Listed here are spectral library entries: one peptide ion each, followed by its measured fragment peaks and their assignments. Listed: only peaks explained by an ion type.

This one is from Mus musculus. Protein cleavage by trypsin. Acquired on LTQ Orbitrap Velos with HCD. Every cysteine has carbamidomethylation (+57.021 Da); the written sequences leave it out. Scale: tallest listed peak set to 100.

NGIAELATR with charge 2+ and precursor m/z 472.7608
• mz:74.061; height:4; label:immonium T
• mz:84.045; height:5; label:immonium E-H2O
• mz:86.097; height:61; label:immonium L/I
• mz:87.056; height:4; label:a1
• mz:112.087; height:17; label:immonium R-NH3
• mz:144.077; height:4; label:a2
• mz:158.092; height:22; label:y1-NH3
• mz:172.072; height:15; label:b2
• mz:175.119; height:100; label:y1
• mz:285.154; height:4; label:b3
• mz:442.278; height:14; label:y4-H2O
• mz:460.290; height:7; label:y4
• mz:660.371; height:9; label:y6
ID confidence: probable, 95%

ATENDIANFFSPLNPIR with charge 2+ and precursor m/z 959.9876
• mz:145.097; height:7; label:a2
• mz:155.081; height:16; label:b2-H2O
• mz:173.092; height:12; label:b2
• mz:175.119; height:39; label:y1
• mz:183.148; height:17; label:PL-CO internal
• mz:201.124; height:9; label:DI-CO internal
• mz:211.144; height:15; label:PL internal
• mz:213.088; height:9; label:TE-H2O internal
• mz:229.119; height:7; label:DI internal
• mz:231.098; height:16; label:TE internal
• mz:262.121; height:7; label:NF internal
• mz:284.126; height:15; label:b3-H2O
• mz:325.184; height:17; label:PLN internal
• mz:343.161; height:12; label:NDI internal
• mz:345.141; height:8; label:TEN internal
• mz:359.118; height:20; label:END internal
• mz:368.230; height:27; label:y3-NH3
• mz:385.256; height:55; label:y3
• mz:460.166; height:21; label:TEND internal
• mz:482.275; height:22; label:y4-NH3
• mz:513.192; height:15; label:b5-H2O
• mz:514.176; height:15; label:b5-NH3
• mz:531.204; height:25; label:b5
• mz:626.282; height:7; label:b6-H2O
• mz:627.268; height:7; label:b6-NH3
• mz:692.414; height:12; label:y6-NH3
• mz:709.436; height:72; label:y6
• mz:796.467; height:64; label:y7
• mz:943.535; height:70; label:y8
• mz:1090.603; height:44; label:y9
• mz:1187.629; height:9; label:y10-NH3
• mz:1204.652; height:61; label:y10
• mz:1275.674; height:100; label:y11
• mz:1503.785; height:10; label:y13
ID confidence: secure, 99%

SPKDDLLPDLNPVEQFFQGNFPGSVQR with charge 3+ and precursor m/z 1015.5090
• mz:212.102; height:7; label:NP internal
• mz:213.086; height:32; label:PD internal
• mz:303.176; height:10; label:y2
• mz:311.173; height:7; label:NPV internal
• mz:326.169; height:33; label:LPD internal
• mz:344.143; height:8; label:DDL internal
• mz:428.217; height:7; label:b4
• mz:440.213; height:36; label:PDLN internal
• mz:454.227; height:17; label:PVEQ internal
• mz:546.294; height:16; label:y5
• mz:569.293; height:13; label:PKDDL internal
• mz:626.318; height:17; label:y6-NH3
• mz:643.352; height:100; label:y6
• mz:656.325; height:21; label:b6
• mz:741.417; height:9; label:a7
• mz:751.401; height:13; label:b7-H2O
• mz:752.385; height:7; label:b7-NH3
• mz:769.407; height:60; label:b7
• mz:790.410; height:25; label:y7
• mz:904.466; height:11; label:y8
• mz:961.487; height:70; label:y9
• mz:981.474; height:11; label:b9
• mz:1072.527; height:19; label:y10-NH3
• mz:1089.548; height:36; label:y10
• mz:1208.596; height:17; label:b11
• mz:1236.619; height:54; label:y11
• mz:1383.687; height:28; label:y12
• mz:1511.717; height:17; label:y13
• mz:1640.784; height:22; label:y14
ID confidence: secure, 99%

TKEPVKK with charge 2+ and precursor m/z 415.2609
• mz:70.066; height:6; label:immonium P
• mz:72.081; height:6; label:immonium V
• mz:74.061; height:5; label:a1
• mz:84.045; height:5; label:immonium E-H2O
• mz:84.081; height:29; label:immonium K-NH3
• mz:101.108; height:2; label:immonium K
• mz:129.102; height:100; label:y1-H2O
• mz:130.086; height:11; label:y1-NH3
• mz:147.113; height:15; label:y1
• mz:212.141; height:4; label:b2-H2O
• mz:213.122; height:3; label:b2-NH3
• mz:230.149; height:8; label:b2
• mz:257.197; height:3; label:y2-H2O
• mz:275.207; height:11; label:y2
• mz:325.224; height:5; label:PVK internal
• mz:341.179; height:3; label:b3-H2O
• mz:359.190; height:6; label:b3
• mz:364.737; height:1; label:y6^2
• mz:374.275; height:1; label:y3
• mz:471.328; height:9; label:y4
• mz:582.362; height:6; label:y5-H2O
• mz:600.369; height:2; label:y5
ID confidence: secure, 99%

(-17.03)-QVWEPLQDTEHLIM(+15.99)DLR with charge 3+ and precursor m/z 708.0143
• mz:158.092; height:3; label:y1-NH3
• mz:159.092; height:100; label:immonium W
• mz:175.119; height:13; label:y1
• mz:183.113; height:6; label:a2
• mz:242.148; height:5; label:LQ internal
• mz:244.092; height:4; label:QD internal
• mz:271.177; height:5; label:y2-NH3
• mz:288.203; height:90; label:y2
• mz:316.130; height:10; label:WE internal
• mz:339.203; height:9; label:PLQ internal
• mz:369.191; height:6; label:a3
• mz:397.187; height:26; label:b3
• mz:403.227; height:5; label:y3
• mz:454.229; height:7; label:PLQD internal
• mz:486.262; height:9; label:y4-CH4SO
• mz:550.263; height:5; label:y4
• mz:599.350; height:13; label:y5-CH4SO
• mz:663.343; height:11; label:y5
• mz:685.318; height:6; label:y11-NH3^2
• mz:693.834; height:4; label:y11^2
• mz:766.898; height:5; label:y13-CH4SO^2
• mz:776.435; height:8; label:y6
• mz:798.893; height:5; label:y13^2
• mz:849.489; height:14; label:y7-CH4SO
• mz:913.486; height:7; label:y7
• mz:1079.581; height:8; label:y9-CH4SO
• mz:1143.587; height:4; label:y9
• mz:1258.586; height:4; label:y10
• mz:1322.669; height:5; label:y11-CH4SO
ID confidence: secure, 99%